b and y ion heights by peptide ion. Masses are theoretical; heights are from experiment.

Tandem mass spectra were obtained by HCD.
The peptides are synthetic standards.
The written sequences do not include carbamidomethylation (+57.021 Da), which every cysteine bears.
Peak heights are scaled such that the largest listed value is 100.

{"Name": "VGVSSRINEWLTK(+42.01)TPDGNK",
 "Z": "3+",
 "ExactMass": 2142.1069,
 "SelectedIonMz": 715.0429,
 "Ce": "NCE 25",
 "masses": [147.113,157.097,256.166,318.177,401.209,451.733,471.754,508.275,530.257,564.793,586.331,601.314,621.336,631.305,671.859,801.410,807.436,900.966,902.458,913.476,941.987,942.500,944.482,994.016,1015.542,1022.527,1128.580,1241.664,1342.711],
 "heights": [14,4,5,6,4,23,6,15,48,36,4,7,23,50,12,38,6,6,100,6,6,32,38,12,35,49,31,22,7],
 "label": ["y1","b2","b3","y3","y7^2","y8^2","b9^2","y9^2","y5","b10^2","b6","y10^2","b11^2","y6","b12^2","y7","b14^2","y15^2","y8","b16^2","b17^2","b9","y16^2","y17^2","y9","y18^2","b10","b11","b12"]}

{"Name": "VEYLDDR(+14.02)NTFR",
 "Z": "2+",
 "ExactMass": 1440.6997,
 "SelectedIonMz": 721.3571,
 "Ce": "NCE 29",
 "masses": [175.119,229.118,322.187,354.201,392.182,411.714,423.235,469.228,537.278,607.302,671.823,707.395,735.320,1120.527,1267.595],
 "heights": [22,21,3,81,13,100,3,2,8,51,3,8,2,3,13],
 "label": ["y1","b2","y2","y5^2","b3","y6^2","y3","y7^2","y4","y9^2","y10^2","y5","b6","b9","b10"]}

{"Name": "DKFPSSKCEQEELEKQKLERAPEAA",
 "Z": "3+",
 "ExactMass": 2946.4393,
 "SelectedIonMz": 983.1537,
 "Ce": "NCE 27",
 "masses": [244.129,387.187,391.198,620.854,856.452,984.547,1046.504,1079.526,1112.606,1279.132,1352.666],
 "heights": [36,9,45,18,18,9,9,18,9,100,9],
 "label": ["b2","y4","b3","y11^2","y8","y9","b17^2","y18^2","y10","y22^2","y23^2"]}

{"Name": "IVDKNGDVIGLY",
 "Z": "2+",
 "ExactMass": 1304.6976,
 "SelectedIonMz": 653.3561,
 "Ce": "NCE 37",
 "masses": [182.081,213.160,295.165,328.187,456.282,570.325,627.346,742.373,841.441,1011.547],
 "heights": [100,22,29,7,6,12,16,64,48,31],
 "label": ["y1","b2","y2","b3","b4","b5","b6","b7","b8","b10"]}

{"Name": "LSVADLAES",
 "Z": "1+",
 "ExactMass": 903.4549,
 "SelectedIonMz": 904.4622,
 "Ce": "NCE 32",
 "masses": [201.123,235.092,300.192,306.130,371.229,419.214,486.256,599.340,670.377],
 "heights": [43,9,25,9,28,6,100,22,17],
 "label": ["b2","y2","b3","y3","b4","y4","b5","b6","b7"]}

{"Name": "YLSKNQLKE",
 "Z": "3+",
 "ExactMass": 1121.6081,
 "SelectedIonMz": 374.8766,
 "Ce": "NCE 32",
 "masses": [148.060,276.155,277.155,380.222,389.239,423.738,424.237,480.280,517.298,631.341,759.436,846.468,847.467],
 "heights": [70,100,17,20,27,50,18,12,15,65,23,41,12],
 "label": ["y1","y2","b2","y6^2","y3","y7^2","b7^2","y8^2","y4","y5","y6","y7","b7"]}

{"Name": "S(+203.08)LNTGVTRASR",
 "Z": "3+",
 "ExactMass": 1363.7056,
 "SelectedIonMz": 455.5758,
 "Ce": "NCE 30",
 "masses": [175.119,262.151,333.188,373.717,424.241,481.262,537.804,590.337,746.427,847.474,961.517],
 "heights": [49,4,13,14,27,100,17,10,10,6,5],
 "label": ["y1","y2","y3","y7^2","y8^2","y9^2","y10^2","y5","y7","y8","y9"]}

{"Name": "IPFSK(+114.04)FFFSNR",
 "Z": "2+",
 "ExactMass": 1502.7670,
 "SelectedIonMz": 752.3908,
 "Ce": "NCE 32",
 "masses": [175.119,211.144,358.213,376.194,523.262,530.272,573.788,647.322,670.331,695.849,817.399,1059.537,1146.569,1293.637,1390.690],
 "heights": [9,13,12,11,12,4,5,8,22,100,33,13,40,29,9],
 "label": ["y1","b2","b3","y3","y4","y7^2","y8^2","y9^2","y5","y10^2","y6","y7","y8","y9","y10"]}

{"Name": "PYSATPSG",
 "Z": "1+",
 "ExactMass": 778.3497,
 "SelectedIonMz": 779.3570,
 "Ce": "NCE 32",
 "masses": [260.124,261.123,348.155,361.172,419.193,520.240],
 "heights": [100,56,60,28,52,70],
 "label": ["y3","b2","b3","y4","b4","b5"]}

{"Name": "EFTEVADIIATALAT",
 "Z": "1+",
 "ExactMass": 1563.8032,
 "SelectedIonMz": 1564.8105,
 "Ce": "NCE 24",
 "masses": [677.314,792.341,905.425,1018.509,1089.546,1190.594,1261.631,1374.715,1445.752],
 "heights": [12,28,84,88,100,33,34,55,63],
 "label": ["b6","b7","b8","b9","b10","b11","b12","b13","b14"]}

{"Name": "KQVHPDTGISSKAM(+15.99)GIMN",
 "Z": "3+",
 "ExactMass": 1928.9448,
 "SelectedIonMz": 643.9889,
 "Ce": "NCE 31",
 "masses": [133.061,257.161,264.101,353.188,356.229,403.711,432.222,434.207,488.764,493.288,532.280,575.796,581.242,639.844,652.279,675.362,705.368,719.339,748.880,777.391,780.374,806.416,833.933,837.403,863.437,899.453,954.438,976.521,1063.553,1124.544,1150.585,1225.592,1278.680,1349.717],
 "heights": [100,2,46,17,8,6,27,1,19,73,7,3,2,5,2,11,9,3,6,11,3,3,34,2,20,17,18,11,4,2,3,2,2,1],
 "label": ["y1","b2","y2","b6^2","b3","b7^2","b8^2","y4","b9^2","b4","b10^2","b11^2","y5","b12^2","y6","b13^2","b6","y14^2","b14^2","b15^2","y7","b7","b16^2","y16^2","b8","b17^2","y9","b9","b10","y11","b11","y12","b12","b13"]}

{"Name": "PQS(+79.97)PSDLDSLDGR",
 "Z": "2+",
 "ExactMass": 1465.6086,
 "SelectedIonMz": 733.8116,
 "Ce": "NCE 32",
 "masses": [175.119,226.119,232.140,347.167,393.117,460.251,537.757,547.283,662.310,692.229,775.394,805.313,890.421,920.340,977.453,1074.506,1235.483,1241.505],
 "heights": [4,43,59,9,50,6,8,43,29,7,35,1,19,5,15,100,3,8],
 "label": ["y1","b2","y2","y3","b3","y4","y10^2","y5","y6","b6","y7","b7","y8","b8","y9","y10","b11","y11"]}

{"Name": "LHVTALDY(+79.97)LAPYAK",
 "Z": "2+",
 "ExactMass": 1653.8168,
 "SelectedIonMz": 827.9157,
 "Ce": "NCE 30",
 "masses": [147.113,218.150,251.150,350.219,381.213,451.266,478.266,522.303,549.303,635.388,662.387,750.414,771.374,905.417,993.444,1020.444,1106.528,1133.528,1177.565,1204.565,1305.613,1404.681],
 "heights": [13,12,100,58,4,5,75,16,24,4,4,4,21,12,6,12,6,29,22,24,47,41],
 "label": ["y1","y2","b2","b3","y3","b4","y4","b5","y5","b6","y6","b7","y13^2","y7","b8","y8","b9","y9","b10","y10","y11","y12"]}

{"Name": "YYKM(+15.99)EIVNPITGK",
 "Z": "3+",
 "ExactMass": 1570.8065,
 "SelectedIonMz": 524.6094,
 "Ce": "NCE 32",
 "masses": [147.113,204.134,258.163,305.182,315.184,327.134,366.157,418.266,422.699,455.229,515.319,529.255,602.264,623.347,629.362,704.879,728.430,731.307,841.514,844.391,943.459,970.557,1057.502,1117.592],
 "heights": [10,13,26,57,4,8,10,13,8,4,100,3,3,11,50,5,29,34,2,23,6,2,3,3],
 "label": ["y1","y2","y5^2","y3","y6^2","b2","b5^2","y4","b6^2","b3","y5","b8^2","b4","y11^2","y6","y12^2","y7","b5","y8","b6","b7","y9","b8","y10"]}